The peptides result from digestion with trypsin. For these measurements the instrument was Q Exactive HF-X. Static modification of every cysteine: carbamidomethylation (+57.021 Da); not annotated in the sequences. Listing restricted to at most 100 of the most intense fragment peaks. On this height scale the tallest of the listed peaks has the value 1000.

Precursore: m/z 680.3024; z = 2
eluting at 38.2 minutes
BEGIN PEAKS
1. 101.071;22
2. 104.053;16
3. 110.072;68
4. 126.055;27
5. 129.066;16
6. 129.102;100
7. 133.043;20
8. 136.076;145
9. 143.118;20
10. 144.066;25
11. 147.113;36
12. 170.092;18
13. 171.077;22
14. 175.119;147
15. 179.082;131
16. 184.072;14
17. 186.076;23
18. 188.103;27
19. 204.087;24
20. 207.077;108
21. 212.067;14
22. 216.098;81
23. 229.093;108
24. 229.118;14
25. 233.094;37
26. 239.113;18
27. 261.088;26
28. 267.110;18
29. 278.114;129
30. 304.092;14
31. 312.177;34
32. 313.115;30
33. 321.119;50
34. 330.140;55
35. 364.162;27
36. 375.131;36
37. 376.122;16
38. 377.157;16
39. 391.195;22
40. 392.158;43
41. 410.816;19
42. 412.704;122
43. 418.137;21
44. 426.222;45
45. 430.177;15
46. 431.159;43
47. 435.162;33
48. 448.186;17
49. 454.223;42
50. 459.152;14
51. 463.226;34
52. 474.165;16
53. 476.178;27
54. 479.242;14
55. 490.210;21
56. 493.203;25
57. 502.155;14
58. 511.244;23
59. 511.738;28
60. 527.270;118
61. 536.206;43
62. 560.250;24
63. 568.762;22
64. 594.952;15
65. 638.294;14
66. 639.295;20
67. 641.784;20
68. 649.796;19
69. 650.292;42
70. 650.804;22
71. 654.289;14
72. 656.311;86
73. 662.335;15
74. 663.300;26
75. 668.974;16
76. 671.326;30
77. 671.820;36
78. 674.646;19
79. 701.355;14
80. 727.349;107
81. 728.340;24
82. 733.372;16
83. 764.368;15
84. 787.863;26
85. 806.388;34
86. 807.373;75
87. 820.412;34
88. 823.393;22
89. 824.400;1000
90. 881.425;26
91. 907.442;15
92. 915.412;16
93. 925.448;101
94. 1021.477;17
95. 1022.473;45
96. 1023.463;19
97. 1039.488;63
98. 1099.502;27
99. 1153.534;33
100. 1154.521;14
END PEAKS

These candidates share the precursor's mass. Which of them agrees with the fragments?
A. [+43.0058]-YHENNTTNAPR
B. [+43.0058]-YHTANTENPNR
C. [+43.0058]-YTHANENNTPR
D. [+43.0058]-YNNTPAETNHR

Choice D, [+43.0058]-YNNTPAETNHR.

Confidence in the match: 85%
Peak assignments:
ion	m/z
y1	175.12
y2	312.18
y3	426.22
y4	527.27
y5	656.31
y6	727.35
y7	824.40
y7++	412.70
y8	925.45
y8++	463.23
y9	1039.49
y10	1153.53
b1	207.08
b2	321.12
b3	435.16
b4	536.21
y5-H2O	638.29
y7-H2O	806.39
y7-NH3	807.37
y8-H2O	907.44
y8-H2O++	454.22
y9-H2O	1021.48
y9-NH3	1022.47
y9-H2O++	511.24
y9-NH3++	511.74
y10-NH3++	568.76
b2-NH3	304.09
b3-NH3	418.14
a1	179.08
int NT-CO	188.10
int NT	216.10
int NN	229.09
int NNT	330.14
int PAETNH	650.29
H immonium	110.07
Y immonium	136.08